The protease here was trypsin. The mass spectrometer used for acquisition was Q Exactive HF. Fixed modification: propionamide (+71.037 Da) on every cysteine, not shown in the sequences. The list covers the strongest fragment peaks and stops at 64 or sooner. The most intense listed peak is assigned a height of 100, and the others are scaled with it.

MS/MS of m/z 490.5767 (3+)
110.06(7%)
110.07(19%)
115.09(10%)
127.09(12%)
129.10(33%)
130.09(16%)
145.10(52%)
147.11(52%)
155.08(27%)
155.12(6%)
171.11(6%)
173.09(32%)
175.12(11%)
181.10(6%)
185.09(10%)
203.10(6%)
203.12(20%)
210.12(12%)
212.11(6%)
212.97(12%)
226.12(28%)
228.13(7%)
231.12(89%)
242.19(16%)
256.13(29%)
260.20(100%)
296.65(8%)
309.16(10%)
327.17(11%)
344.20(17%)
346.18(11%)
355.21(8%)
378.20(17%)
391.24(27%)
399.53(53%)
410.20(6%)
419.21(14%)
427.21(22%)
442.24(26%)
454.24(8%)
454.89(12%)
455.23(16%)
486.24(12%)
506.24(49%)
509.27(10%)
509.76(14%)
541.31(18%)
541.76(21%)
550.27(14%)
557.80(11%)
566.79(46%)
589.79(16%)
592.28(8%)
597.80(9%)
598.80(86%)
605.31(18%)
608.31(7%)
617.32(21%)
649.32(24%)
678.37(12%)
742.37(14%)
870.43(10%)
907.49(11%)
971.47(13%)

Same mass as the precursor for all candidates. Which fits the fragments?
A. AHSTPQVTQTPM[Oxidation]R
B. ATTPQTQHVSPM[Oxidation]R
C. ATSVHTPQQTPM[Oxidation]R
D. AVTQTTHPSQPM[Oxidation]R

Choice B, ATTPQTQHVSPM[Oxidation]R.

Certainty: almost certain, 99%
Ion assignments: y1 (175.12), y3 (419.21), y4 (506.24), y5 (605.31), y6 (742.37), y7 (870.43), y8 (971.47), y8^2+ (486.24), y9^2+ (550.27), y10^2+ (598.80), y10^3+ (399.53), y11^2+ (649.32), b2 (173.09), y4-CH4SO (442.24), y6-CH4SO (678.37), y8-CH4SO^2+ (454.24), y9-NH3^2+ (541.76), y10-H2O^2+ (589.79), y11-CH4SO^2+ (617.32), b2-H2O (155.08), b3-H2O (256.13), a2 (145.10), int. TPQ-H2O (309.16), int. TPQ (327.17), int. PQTQ (455.23), int. PQTQH (592.28), imm. H (110.07)